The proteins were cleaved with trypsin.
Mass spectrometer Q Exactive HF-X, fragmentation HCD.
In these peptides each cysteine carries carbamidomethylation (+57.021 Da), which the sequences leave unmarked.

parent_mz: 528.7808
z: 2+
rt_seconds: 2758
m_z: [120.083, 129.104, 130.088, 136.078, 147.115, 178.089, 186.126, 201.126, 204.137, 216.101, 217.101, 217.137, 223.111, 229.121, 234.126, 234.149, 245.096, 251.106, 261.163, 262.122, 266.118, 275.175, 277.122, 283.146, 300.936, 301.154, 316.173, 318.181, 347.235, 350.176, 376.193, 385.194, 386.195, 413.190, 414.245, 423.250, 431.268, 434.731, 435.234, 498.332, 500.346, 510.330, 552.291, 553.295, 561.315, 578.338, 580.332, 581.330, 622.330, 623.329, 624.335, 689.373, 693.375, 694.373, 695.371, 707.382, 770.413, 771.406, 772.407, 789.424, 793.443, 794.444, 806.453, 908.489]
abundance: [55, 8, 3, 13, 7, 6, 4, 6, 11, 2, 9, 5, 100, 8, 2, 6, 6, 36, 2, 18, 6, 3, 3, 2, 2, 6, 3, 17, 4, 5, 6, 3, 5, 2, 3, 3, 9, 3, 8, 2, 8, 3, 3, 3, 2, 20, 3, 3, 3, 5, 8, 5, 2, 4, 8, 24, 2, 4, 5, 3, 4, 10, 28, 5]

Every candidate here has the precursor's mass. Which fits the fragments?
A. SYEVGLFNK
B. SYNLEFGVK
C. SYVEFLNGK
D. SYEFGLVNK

The answer is SYVEFLNGK, option C. Match counts for b and y ions: 4 for A, 3 for B, 9 for C and 3 for D.

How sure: 0.99
What each peak is: 120.083 = imm F; 129.104 = y1-H2O; 130.088 = y1-NH3; 136.078 = imm Y; 147.115 = y1; 186.126 = y2-H2O; 201.126 = int(VE-CO); 204.137 = y2; 223.111 = a2; 229.121 = int(VE); 251.106 = b2; 261.163 = int(FL); 277.122 = int(EF); 301.154 = y3-NH3; 318.181 = y3; 350.176 = b3; 376.193 = int(VEF); 414.245 = y4-NH3; 431.268 = y4; 561.315 = y5-NH3; 578.338 = y5; 689.373 = y6-H2O; 707.382 = y6; 789.424 = y7-NH3; 806.453 = y7